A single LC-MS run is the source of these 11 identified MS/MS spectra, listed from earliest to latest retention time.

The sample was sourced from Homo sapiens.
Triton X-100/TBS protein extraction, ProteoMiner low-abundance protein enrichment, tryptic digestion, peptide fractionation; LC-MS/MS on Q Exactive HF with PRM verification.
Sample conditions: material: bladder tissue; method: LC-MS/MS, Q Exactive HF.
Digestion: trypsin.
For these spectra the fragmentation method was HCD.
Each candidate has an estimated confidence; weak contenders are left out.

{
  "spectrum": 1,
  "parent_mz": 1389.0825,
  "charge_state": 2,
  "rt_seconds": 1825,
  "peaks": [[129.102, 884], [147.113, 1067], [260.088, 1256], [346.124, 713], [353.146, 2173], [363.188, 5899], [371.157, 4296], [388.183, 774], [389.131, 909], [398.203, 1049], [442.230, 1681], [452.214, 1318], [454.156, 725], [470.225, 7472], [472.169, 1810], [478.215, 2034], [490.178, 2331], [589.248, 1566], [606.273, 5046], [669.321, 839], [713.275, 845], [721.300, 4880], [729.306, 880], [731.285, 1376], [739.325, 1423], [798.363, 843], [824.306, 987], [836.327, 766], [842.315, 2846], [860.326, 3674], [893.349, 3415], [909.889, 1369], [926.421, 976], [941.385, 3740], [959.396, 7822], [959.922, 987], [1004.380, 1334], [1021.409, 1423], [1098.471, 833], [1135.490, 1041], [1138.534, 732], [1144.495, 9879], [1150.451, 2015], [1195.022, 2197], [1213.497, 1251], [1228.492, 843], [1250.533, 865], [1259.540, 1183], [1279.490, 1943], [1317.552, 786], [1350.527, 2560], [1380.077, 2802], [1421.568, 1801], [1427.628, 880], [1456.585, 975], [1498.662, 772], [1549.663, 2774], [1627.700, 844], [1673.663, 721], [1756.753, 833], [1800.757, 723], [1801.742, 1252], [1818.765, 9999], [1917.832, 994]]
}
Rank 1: SGDETPGSEVPGDKAAEEQGDDQDSEK, probability 99%
Source protein: Heterogeneous nuclear ribonucleoprotein U-like protein 2 (HNRNPUL2, Q1KMD3); Observed mass: 2776.150 Da; Order not shown by the fragments: S1-D3, P6-S8, P11-D13, S25-E26
Assignments: 129.102: y1-H2O, 147.113: y1, 260.088: b3, 346.124: DET internal, 363.188: y3, 371.157: PGSE internal, 389.131: b4, 398.203: PGDK internal, 470.225: PGSEV internal, 472.169: b5-H2O, 478.215: y4, 490.178: b5, 589.248: y5-NH3, 606.273: y5, 713.275: b8-H2O, 721.300: y6, 731.285: b8, 836.327: y7, 842.315: b9-H2O, 860.326: b9, 893.349: y8, 909.889: y17^2, 941.385: b10-H2O, 959.396: b10, 1004.380: y9-NH3, 1021.409: y9, 1135.490: y22-H2O^2, 1144.495: y22^2, 1150.451: y10, 1195.022: y23^2, 1228.492: b13, 1250.533: y24-H2O^2, 1259.540: y24^2, 1279.490: y11, 1350.527: y12, 1380.077: p-H2O^2, 1421.568: y13, 1427.628: b15, 1498.662: b16, 1549.663: y14, 1627.700: b17, 1756.753: b18, 1800.757: y17-H2O, 1801.742: y17-NH3, 1818.765: y17, 1917.832: y18

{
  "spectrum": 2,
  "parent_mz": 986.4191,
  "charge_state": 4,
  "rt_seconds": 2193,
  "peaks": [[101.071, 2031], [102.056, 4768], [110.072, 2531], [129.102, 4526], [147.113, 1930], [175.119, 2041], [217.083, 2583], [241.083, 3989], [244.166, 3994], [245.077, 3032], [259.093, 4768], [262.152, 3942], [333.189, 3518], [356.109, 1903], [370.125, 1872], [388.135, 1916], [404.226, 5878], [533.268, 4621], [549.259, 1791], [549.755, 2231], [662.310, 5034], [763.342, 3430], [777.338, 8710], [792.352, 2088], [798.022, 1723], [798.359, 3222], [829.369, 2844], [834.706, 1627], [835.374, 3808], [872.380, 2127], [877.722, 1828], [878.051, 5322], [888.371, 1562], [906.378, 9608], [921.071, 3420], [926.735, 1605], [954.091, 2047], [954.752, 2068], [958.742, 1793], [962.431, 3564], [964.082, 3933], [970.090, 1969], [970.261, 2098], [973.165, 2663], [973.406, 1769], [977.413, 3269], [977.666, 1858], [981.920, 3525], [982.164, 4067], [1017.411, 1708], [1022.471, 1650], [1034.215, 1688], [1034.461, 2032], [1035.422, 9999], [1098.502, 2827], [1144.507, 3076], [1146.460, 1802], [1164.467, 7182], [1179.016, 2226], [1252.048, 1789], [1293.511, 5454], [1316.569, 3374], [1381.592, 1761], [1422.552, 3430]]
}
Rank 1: QGEDLAHVQHPTGAGPHAQEEDSQEEEEEDEEAASR with an M+1 precursor, probability 85%; else none of these, probability 15%
Source protein: Transmembrane protein 51 (TMEM51, Q9NW97); Observed mass: 3941.647 Da (M+1 peak); Order not shown by the fragments: Q1-S23
Assignments: 101.071: a1, 102.056: imm E, 110.072: imm H, 175.119: y1, 217.083: ED-CO internal, 241.083: EE-H2O internal, 245.077: ED internal, 259.093: EE internal, 262.152: y2, 333.189: y3, 370.125: EEE-H2O internal, 388.135: EEE internal, 404.226: y4, 533.268: y5, 549.259: b10-H2O^2, 549.755: b10-NH3^2, 662.310: y6, 777.338: y7, 798.022: b23^3, 798.359: b23^3+i, 888.371: y8-H2O, 906.378: y8, 926.735: b26^3, 981.920: p-NH3^4, 982.164: p-NH3^4+i, 1017.411: y9-H2O, 1022.471: b20-NH3^2, 1035.422: y9, 1098.502: b10-NH3, 1144.507: b22-NH3^2, 1146.460: y10-H2O, 1164.467: y10, 1252.048: b24-NH3^2, 1293.511: y11, 1316.569: b25-NH3^2, 1422.552: y12

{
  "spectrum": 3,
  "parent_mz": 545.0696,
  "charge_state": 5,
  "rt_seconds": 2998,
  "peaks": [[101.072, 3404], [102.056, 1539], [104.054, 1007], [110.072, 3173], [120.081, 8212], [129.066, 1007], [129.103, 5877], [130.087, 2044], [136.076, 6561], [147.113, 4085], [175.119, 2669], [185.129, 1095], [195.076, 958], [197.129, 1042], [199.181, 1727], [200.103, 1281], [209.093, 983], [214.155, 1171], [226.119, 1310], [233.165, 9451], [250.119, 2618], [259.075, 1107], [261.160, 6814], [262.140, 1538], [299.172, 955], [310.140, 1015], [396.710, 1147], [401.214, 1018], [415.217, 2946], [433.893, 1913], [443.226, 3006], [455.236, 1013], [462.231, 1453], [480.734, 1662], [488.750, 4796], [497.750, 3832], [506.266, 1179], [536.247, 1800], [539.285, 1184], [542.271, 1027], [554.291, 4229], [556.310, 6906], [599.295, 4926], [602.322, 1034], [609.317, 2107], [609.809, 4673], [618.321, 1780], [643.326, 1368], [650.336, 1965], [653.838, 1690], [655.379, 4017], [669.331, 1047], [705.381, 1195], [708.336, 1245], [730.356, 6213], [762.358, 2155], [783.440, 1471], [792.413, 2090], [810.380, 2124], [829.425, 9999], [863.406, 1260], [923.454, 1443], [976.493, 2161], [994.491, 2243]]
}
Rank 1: KENALVQM(ox)ADGNQAQLAMSHLNGHK, probability 99%
Source protein: Polypyrimidine tract-binding protein 1 (PTBP1, P26599); Observed mass: 2720.312 Da; Order not shown by the fragments: K1-A4, M8-Q13, H20-L21, N22-H24
Assignments: 101.072: imm Q, 102.056: imm E, 104.054: imm M, 110.072: imm H, 129.103: y1-H2O, 130.087: y1-NH3, 147.113: y1, 299.172: NAL internal, 396.710: y7^2, 443.226: b4, 455.236: y4, 462.231: y8^2, 497.750: y9^2, 539.285: b5-NH3, 554.291: y10^2, 556.310: b5, 609.317: y11-H2O^2, 609.809: y11-NH3^2, 618.321: y11^2, 653.838: y12^2, 655.379: b6, 705.381: y6, 708.336: b13^2, 783.440: b7, 792.413: y7, 923.454: y8, 994.491: y9

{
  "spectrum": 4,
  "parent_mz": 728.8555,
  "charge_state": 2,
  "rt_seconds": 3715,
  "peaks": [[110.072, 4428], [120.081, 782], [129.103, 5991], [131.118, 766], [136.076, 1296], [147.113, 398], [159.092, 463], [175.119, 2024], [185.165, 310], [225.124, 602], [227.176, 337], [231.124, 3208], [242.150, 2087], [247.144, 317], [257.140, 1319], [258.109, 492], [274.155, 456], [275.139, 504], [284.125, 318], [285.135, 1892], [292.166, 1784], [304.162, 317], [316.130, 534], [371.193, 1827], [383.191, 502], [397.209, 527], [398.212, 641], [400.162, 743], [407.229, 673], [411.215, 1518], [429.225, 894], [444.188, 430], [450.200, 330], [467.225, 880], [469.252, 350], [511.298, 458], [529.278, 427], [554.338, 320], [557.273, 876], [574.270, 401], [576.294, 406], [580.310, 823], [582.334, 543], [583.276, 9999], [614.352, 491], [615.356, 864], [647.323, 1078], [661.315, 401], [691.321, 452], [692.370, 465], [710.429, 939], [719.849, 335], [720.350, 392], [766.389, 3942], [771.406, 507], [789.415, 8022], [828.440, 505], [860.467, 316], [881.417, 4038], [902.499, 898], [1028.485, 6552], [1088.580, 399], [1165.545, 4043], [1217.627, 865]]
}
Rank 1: YKHFDWLYER, probability 99%
Source protein: Sorting nexin-9 (SNX9, Q9Y5X1); Observed mass: 1455.696 Da; Order not shown by the fragments: none
Assignments: 110.072: imm H, 120.081: imm F, 136.076: imm Y, 159.092: imm W, 175.119: y1, 257.140: HF-CO internal, 274.155: b2-H2O, 275.139: b2-NH3, 285.135: HF internal, 292.166: b2, 304.162: y2, 400.162: HFD internal, 411.215: b3-H2O, 429.225: b3, 450.200: y3-NH3, 467.225: y3, 574.270: y8-H2O^2, 576.294: b4, 580.310: y4, 583.276: y8^2, 647.323: y9^2, 691.321: b5, 719.849: p-H2O^2, 720.350: p-H2O^2+i, 766.389: y5, 881.417: y6, 1028.485: y7, 1165.545: y8

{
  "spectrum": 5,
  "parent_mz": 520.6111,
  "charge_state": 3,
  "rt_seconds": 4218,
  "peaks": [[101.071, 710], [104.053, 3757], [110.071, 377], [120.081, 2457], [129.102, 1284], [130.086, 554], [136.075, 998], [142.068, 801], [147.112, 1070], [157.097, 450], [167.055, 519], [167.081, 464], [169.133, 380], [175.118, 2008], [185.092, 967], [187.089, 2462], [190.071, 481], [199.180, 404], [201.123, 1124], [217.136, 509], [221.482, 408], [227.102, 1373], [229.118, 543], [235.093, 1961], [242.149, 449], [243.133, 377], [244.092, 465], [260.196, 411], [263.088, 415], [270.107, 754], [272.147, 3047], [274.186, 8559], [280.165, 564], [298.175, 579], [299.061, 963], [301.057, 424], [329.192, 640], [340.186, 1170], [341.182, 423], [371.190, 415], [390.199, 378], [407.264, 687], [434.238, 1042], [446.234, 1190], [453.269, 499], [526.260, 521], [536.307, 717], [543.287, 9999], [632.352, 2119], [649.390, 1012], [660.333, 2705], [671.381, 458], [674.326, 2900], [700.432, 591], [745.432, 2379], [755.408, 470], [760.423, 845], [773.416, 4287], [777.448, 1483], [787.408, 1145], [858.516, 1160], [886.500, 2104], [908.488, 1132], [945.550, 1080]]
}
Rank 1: KTGFPEIIMPGDVR, probability 99%
Source protein: Dedicator of cytokinesis protein 1 (DOCK1, Q14185); Observed mass: 1558.811 Da; Order not shown by the fragments: K1-F4, P5-E6, G11-D12
Assignments: 104.053: imm M, 120.081: imm F, 175.118: y1, 227.102: PE internal, 243.133: EI internal, 270.107: PGD internal, 272.147: y5^2, 274.186: y2, 340.186: PEI internal, 434.238: b4, 446.234: y4, 453.269: PEII internal, 526.260: y5-NH3, 543.287: y5, 660.333: b6, 674.326: y6, 755.408: b7-H2O, 773.416: b7, 787.408: y7, 886.500: b8

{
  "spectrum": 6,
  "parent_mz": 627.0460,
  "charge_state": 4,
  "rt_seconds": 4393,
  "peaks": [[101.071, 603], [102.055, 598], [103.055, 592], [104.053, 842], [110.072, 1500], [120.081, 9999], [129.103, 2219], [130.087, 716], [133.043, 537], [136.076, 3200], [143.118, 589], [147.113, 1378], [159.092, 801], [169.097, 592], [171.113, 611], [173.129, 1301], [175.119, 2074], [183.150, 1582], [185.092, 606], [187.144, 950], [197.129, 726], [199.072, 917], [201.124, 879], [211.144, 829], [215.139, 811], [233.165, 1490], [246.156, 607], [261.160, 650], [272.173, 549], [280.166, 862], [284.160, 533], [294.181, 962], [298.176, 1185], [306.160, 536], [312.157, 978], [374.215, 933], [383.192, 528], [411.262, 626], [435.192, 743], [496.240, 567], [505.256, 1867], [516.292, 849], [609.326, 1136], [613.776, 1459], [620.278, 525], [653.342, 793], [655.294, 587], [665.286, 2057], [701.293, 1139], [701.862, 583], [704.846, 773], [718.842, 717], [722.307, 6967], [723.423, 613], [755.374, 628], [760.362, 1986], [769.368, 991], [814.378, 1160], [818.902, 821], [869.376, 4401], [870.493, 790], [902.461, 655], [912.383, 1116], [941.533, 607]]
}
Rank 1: SGGFRDYEKDAPITVFGC(cam)MQAR, probability 99%
Source protein: Ubiquitin-associated and SH3 domain-containing protein B (UBASH3B, Q8TF42); Observed mass: 2504.155 Da; Order not shown by the fragments: S1-R5, Y7-E8, K9-A11, P12-I13, C18-M19
Assignments: 101.071: imm Q, 102.055: imm E, 104.053: imm M, 120.081: imm F, 133.043: imm C(cam), 136.076: imm Y, 169.097: AP internal, 173.129: TV-CO internal, 175.119: y1, 183.150: PI-CO internal, 187.144: IT-CO internal, 197.129: IT-H2O internal, 201.124: TV internal, 211.144: PI internal, 215.139: IT internal, 246.156: y2, 374.215: y3, 411.262: PITV internal, 435.192: y7^2, 505.256: b5, 613.776: b11^2, 620.278: b6, 665.286: y5, 718.842: b13^2, 722.307: y6, 760.362: b14-H2O^2, 769.368: b14^2, 818.902: b15^2, 869.376: y7, 912.383: b8

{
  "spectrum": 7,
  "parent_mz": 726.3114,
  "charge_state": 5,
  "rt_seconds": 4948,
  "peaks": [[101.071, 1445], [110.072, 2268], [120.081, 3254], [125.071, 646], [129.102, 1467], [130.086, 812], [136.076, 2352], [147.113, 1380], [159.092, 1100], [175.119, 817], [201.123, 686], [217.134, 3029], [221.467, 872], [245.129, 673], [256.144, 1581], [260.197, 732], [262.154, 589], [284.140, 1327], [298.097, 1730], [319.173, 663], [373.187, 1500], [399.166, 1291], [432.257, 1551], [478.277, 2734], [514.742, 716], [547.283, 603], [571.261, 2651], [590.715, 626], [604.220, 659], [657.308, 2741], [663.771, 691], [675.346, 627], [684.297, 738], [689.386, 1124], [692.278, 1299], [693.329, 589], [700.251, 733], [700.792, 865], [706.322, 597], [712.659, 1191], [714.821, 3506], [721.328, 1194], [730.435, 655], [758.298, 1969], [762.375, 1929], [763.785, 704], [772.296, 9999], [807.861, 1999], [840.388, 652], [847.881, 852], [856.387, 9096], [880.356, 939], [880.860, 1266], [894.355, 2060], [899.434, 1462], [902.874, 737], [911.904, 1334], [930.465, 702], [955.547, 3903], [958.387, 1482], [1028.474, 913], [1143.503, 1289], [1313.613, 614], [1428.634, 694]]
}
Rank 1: HC(cam)WDTFVDHQGC(cam)PFQPWDGLDEHSQDLSGR with an M+1 precursor, probability 90%
Source protein: DNA dC->dU-editing enzyme APOBEC-3G (APOBEC3G, Q9HC16); Observed mass: 3626.521 Da (M+1 peak); Order not shown by the fragments: H1-C2, W3-T5, F6-Q10, P13-F14, G19-L20, S28-G29
Assignments: 101.071: imm Q, 110.072: imm H, 120.081: imm F, 159.092: imm W, 175.119: y1, 201.123: LS internal, 217.134: PF-CO internal, 245.129: PF internal, 256.144: PW-CO internal, 284.140: PW internal, 298.097: b2, 319.173: y3, 373.187: PFQ internal, 399.166: PWD internal, 432.257: y4, 514.742: y9^2, 547.283: y5, 571.261: y15^3, 657.308: y12^2, 663.771: b10^2, 675.346: y6, 684.297: PWDGLD internal, 692.278: b11^2, 700.251: b5, 714.821: y13^2, 762.375: y7, 763.785: b12-NH3^2, 772.296: b12^2, 807.861: y14^2, 847.881: y15-NH3^2, 856.387: y15^2, 894.355: b14^2, 899.434: y8, 911.904: y16-NH3^2, 958.387: b15^2, 1028.474: y9, 1143.503: y10, 1313.613: y12, 1428.634: y13

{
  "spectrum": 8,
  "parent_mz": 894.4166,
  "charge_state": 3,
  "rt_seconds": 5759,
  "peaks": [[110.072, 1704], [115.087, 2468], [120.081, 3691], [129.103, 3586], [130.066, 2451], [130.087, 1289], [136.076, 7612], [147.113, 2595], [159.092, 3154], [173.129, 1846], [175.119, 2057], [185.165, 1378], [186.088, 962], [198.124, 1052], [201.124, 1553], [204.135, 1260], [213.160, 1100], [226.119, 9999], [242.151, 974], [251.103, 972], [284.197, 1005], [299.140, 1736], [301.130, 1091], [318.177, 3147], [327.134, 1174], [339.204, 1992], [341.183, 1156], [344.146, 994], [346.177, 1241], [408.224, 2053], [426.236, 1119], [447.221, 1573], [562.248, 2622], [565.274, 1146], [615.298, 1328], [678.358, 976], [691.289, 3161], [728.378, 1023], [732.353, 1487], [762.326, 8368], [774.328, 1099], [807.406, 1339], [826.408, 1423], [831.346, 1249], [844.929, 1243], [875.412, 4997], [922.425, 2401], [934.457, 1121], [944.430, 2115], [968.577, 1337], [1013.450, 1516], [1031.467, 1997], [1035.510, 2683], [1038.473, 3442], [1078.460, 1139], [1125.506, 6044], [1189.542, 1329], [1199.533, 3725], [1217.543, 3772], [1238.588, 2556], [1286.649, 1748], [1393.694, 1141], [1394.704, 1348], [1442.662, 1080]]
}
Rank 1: YYFYHGLSWPQLSYIAEDENGK with an M+1 precursor, probability 90%
Source protein: N-alpha-acetyltransferase 10 (NAA10, P41227); Observed mass: 2680.228 Da (M+1 peak); Order not shown by the fragments: F3-H5, P10-Q11
Assignments: 110.072: imm H, 120.081: imm F, 129.103: y1-H2O, 130.087: y1-NH3, 136.076: imm Y, 147.113: y1, 159.092: imm W, 173.129: LS-CO internal, 198.124: PQ-CO internal, 201.124: LS internal, 204.135: y2, 226.119: PQ internal, 242.151: QL internal, 251.103: SY internal, 299.140: a2, 301.130: YH internal, 318.177: y3, 327.134: b2, 339.204: PQL internal, 426.236: PQLS internal, 447.221: y4, 562.248: y5, 691.289: y6, 732.353: y13^2, 762.326: y7, 774.328: b5, 831.346: b6, 875.412: y8, 944.430: b7, 1013.450: b8-H2O, 1031.467: b8, 1038.473: y9, 1125.506: y10, 1189.542: a9, 1199.533: b9-H2O, 1217.543: b9, 1238.588: y11, 1442.662: b11

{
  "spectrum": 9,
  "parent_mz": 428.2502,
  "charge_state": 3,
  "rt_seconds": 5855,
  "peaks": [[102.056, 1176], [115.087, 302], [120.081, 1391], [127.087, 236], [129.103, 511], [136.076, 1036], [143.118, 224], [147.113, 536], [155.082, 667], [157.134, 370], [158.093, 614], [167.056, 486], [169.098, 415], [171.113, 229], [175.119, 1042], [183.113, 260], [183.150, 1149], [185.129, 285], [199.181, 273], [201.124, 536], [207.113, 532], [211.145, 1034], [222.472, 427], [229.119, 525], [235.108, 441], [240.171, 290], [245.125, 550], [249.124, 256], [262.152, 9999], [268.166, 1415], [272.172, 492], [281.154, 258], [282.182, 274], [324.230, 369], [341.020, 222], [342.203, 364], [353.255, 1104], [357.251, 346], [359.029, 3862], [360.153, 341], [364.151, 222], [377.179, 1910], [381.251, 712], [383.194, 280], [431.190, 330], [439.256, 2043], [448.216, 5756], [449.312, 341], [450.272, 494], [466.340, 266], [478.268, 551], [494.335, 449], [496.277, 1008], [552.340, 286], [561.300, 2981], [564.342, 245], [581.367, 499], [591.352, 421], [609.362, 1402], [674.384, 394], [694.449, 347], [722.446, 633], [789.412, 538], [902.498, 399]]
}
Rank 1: LGPLLDILADSR, probability 99%
Source protein: Mannosyl-oligosaccharide glucosidase (MOGS, Q13724); Observed mass: 1281.729 Da; Order not shown by the fragments: L1-G2
Assignments: 127.087: GP-CO internal, 143.118: a2, 155.082: GP internal, 157.134: LA-CO internal, 158.093: y1-NH3, 171.113: b2, 175.119: y1, 183.150: PL-CO internal, 185.129: LA internal, 201.124: LD-CO internal, 211.145: PL internal, 229.119: LD internal, 240.171: a3, 245.125: y2-NH3, 262.152: y2, 268.166: b3, 281.154: y5^2, 324.230: PLL internal, 342.203: LLD internal, 353.255: a4, 360.153: y3-NH3, 377.179: y3, 381.251: b4, 431.190: y4-NH3, 439.256: PLLD internal, 448.216: y4, 466.340: a5, 494.335: b5, 552.340: PLLDI internal, 561.300: y5, 581.367: a6, 591.352: b6-H2O, 609.362: b6, 674.384: y6, 694.449: a7, 722.446: b7, 789.412: y7, 902.498: y8

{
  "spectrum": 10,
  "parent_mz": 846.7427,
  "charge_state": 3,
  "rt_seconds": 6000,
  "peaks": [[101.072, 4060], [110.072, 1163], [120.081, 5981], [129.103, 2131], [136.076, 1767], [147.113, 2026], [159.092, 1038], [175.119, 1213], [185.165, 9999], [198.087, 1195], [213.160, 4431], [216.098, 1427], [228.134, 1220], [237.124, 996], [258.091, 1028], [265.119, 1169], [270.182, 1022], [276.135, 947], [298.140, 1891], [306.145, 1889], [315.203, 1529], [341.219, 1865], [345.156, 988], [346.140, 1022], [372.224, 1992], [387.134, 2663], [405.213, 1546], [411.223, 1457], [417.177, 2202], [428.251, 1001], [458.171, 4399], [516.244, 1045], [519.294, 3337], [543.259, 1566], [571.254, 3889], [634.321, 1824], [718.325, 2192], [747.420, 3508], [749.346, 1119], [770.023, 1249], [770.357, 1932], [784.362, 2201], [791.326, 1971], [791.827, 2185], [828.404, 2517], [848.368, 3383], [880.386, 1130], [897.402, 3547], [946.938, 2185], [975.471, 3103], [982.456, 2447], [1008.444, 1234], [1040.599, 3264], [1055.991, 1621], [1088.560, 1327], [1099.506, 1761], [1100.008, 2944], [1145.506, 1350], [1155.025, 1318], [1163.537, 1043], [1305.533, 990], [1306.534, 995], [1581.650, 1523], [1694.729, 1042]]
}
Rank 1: LVQSFAVVLFEC(cam)HQMDDFGPAK, probability 99%
Source protein: Uncharacterized protein KIAA0513 (KIAA0513, O60268); Observed mass: 2537.206 Da; Order not shown by the fragments: L1-V2, F10-E11, P20-A21
Assignments: 101.072: imm Q, 110.072: imm H, 120.081: imm F, 129.103: y1-H2O, 147.113: y1, 185.165: a2, 198.087: QS-H2O internal, 213.160: b2, 216.098: QS internal, 228.134: VQ internal, 270.182: AVV internal, 306.145: SFA internal, 315.203: y3, 341.219: b3, 372.224: y4, 405.213: SFAV internal, 411.223: b4-NH3, 417.177: DFGP internal, 428.251: b4, 519.294: y5, 634.321: y6, 749.346: y7, 791.326: y13^2, 791.827: y13^2+i, 880.386: y8, 897.402: y15^2, 946.938: y16^2, 982.456: y17^2, 1008.444: y9, 1055.991: y18^2, 1099.506: y19^2, 1100.008: y19^2+i, 1145.506: y10, 1155.025: y20-NH3^2, 1163.537: y20^2, 1305.533: y11, 1306.534: y11+i, 1581.650: y13, 1694.729: y14

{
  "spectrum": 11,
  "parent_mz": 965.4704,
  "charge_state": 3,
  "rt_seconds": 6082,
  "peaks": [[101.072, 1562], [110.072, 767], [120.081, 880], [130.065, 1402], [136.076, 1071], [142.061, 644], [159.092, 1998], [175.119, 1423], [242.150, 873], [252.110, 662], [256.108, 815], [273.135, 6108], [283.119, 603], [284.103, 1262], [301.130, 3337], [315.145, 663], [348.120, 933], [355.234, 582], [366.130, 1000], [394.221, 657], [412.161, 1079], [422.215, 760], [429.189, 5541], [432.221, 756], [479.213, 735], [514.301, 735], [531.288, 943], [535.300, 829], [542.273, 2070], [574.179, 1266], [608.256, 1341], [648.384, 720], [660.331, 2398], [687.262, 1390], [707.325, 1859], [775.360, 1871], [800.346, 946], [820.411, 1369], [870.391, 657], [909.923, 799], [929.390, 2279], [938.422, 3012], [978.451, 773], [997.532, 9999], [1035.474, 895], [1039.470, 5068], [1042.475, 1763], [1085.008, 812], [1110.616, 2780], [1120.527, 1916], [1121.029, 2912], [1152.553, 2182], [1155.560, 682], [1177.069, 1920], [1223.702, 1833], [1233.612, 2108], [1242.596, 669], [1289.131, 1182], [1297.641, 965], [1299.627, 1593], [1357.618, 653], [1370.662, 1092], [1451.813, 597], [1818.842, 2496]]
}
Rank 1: NWQLLAVNHPGYMAFLTYDEVQER, probability 99%
Source protein: E3 ubiquitin-protein ligase CBL-C (CBLC, Q9ULV8); Observed mass: 2893.389 Da; Order not shown by the fragments: N1-W2, P10-M13, Q22-E23
Assignments: 101.072: imm Q, 110.072: imm H, 120.081: imm F, 136.076: imm Y, 159.092: imm W, 175.119: y1, 242.150: QL internal, 252.110: NH internal, 273.135: a2, 283.119: b2-H2O, 284.103: b2-NH3, 301.130: b2, 315.145: WQ internal, 355.234: QLL internal, 412.161: b3-NH3, 422.215: AVNH internal, 429.189: b3, 432.221: y3, 531.288: y4, 542.273: b4, 660.331: y5, 775.360: y6, 909.923: y15^2, 938.422: y7, 978.451: y16^2, 1035.474: y17^2, 1039.470: y8, 1085.008: y18^2, 1120.527: y19^2, 1121.029: y19^2+i, 1152.553: y9, 1177.069: y20^2, 1233.612: y21^2, 1289.131: y22-NH3^2, 1297.641: y22^2, 1299.627: y10, 1370.662: y11, 1818.842: y15